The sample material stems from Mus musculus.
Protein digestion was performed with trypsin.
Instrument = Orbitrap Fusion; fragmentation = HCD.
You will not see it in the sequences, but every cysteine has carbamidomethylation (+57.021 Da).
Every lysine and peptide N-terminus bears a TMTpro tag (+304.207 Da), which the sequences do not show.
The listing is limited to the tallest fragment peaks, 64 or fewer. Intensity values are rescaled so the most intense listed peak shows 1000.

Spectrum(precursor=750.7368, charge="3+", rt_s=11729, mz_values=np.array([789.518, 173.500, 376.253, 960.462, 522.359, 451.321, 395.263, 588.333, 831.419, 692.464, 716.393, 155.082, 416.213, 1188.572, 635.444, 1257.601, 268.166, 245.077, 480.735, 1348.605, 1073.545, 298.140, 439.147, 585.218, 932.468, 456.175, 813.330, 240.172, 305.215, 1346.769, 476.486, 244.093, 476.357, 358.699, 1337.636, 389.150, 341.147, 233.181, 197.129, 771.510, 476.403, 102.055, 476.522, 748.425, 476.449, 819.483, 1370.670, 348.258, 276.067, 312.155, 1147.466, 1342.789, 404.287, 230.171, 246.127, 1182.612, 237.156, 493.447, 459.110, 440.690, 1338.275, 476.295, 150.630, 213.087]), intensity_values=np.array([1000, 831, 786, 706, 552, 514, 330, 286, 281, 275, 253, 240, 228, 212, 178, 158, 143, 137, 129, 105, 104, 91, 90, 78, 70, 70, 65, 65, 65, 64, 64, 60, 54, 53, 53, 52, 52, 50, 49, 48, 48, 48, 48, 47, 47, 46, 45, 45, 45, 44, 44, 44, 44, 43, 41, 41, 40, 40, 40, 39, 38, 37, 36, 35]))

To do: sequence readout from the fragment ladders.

The precursor at m/z 750.7368 with charge 3+ has a neutral mass of 2249.189 Da.

From the C-terminus, the y series, with water plus one proton (19.018) as its origin:
y1 451.321: +432.303 = K(+304.21)
y2 522.359: +71.038 = A
y3 635.444: +113.085 = L/I
y4 692.464: +57.020 = G
y5 789.518: +97.054 = P
Intact peptide (MH+) less the final y ion: 1460.68 = residues not identified by this step

b series read N-terminus first; origin at a proton (1.007):
b1 376.253: +375.246 = A with the terminal +304.21
b3 588.333: +212.080 = possibly D + P (order not shown)
b4 716.393: +128.060 = Q
b5 831.419: +115.026 = D
b6 960.462: +129.043 = E
b7 1073.545: +113.083 = L/I
b8 1188.572: +115.027 = D
b9 1348.605: +160.033 = C(+57.02)

Given the precursor mass, the b ion at 1348.605 and the y ion at 789.518 break bonds that are 113.08 apart: L/I

That gives A{212.080}QDELDCLPGLAK; these steps do not settle the rest. L stands for leucine or isoleucine, which have the same mass.

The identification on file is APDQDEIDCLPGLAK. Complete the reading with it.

212.080 Da is PD, whose residues add up to 212.080.
The peptide's calculated mass is 2249.186 Da.

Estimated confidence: confident
Ions assigned: 451.321 (y_1); 522.359 (y_2); 635.444 (y_3); 692.464 (y_4); 789.518 (y_5); 395.263 (y_5(2+)); 376.253 (b_1); 588.333 (b_3); 716.393 (b_4); 831.419 (b_5); 960.462 (b_6); 1073.545 (b_7); 1188.572 (b_8); 1348.605 (b_9); 348.258 (a_1); 932.468 (a_6); 155.082 (internal PG); 213.087 (internal PD); 244.093 (internal DQ); 245.077 (internal DE); 268.166 (internal LPG); 276.067 (internal DC); 341.147 (internal PDQ); 389.150 (internal IDC); 456.175 (internal PDQD); 585.218 (internal PDQDE); 102.055 (imm(E)); 305.215 (cleaved tag)